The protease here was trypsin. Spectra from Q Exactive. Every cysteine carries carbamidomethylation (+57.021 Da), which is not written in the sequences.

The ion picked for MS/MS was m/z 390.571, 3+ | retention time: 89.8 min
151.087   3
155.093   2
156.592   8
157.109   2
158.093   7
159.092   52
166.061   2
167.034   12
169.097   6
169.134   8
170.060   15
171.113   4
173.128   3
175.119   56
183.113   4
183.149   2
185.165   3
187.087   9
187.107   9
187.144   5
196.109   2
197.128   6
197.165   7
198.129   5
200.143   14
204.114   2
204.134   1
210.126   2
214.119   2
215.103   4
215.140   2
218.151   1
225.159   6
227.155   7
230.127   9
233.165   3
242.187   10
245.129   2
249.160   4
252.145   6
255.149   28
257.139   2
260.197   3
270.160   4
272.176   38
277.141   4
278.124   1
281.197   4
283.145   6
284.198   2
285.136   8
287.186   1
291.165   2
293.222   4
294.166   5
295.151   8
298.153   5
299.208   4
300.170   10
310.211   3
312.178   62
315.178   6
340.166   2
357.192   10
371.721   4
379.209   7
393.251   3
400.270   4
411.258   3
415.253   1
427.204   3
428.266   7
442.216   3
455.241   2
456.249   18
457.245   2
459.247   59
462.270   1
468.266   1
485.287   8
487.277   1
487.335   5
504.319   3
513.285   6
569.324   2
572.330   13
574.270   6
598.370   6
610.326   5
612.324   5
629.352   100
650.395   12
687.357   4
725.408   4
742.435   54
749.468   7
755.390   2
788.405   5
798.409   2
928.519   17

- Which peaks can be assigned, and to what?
  629.352 [y5+] | 312.178 [y2+] | 459.247 [y3+] | 175.119 [y1+] | 742.435 [y6+] | 159.092 [imm W] | 272.176 [int WL-CO] | 456.249 [y7-NH3++] | 928.519 [y7+] | 572.330 [y4+] | 242.187 [b2+] | 357.192 [int WLG] | 300.170 [int WL] | 230.127 [y3++] | 285.136 [int FH] | 156.592 [y2++] | 295.151 [y2-NH3+] | 485.287 [int KWLG] | 428.266 [b3+] | 158.093 [y1-NH3+] | 598.370 [b5+] | 315.178 [y5++] | 225.159 [b2-NH3+] | 612.324 [y5-NH3+] | 294.166 [y2-H2O+] | 171.113 [int LG] | 725.408 [y6-NH3+] | 400.270 [a3+] | 371.721 [y6++] | 442.216 [y3-NH3+] | 257.139 [int FH-CO] | 157.109 [y1-H2O+] | 455.241 [int GLFH] | 284.198 [int LGL]

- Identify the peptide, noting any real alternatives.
  LKWLGLFHR, very strong

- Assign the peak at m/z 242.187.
  The peak at m/z 242.187 belongs to b2+, i.e. the first 2 residues (LK), charge 1+.

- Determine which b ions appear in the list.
  b2, b3 and b5.

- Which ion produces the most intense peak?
  The peak at m/z 629.352 is y5+: the last 5 residues (GLFHR), charge 1+.

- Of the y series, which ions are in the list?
  y1, y2, y3, y4, y5, y6 and y7.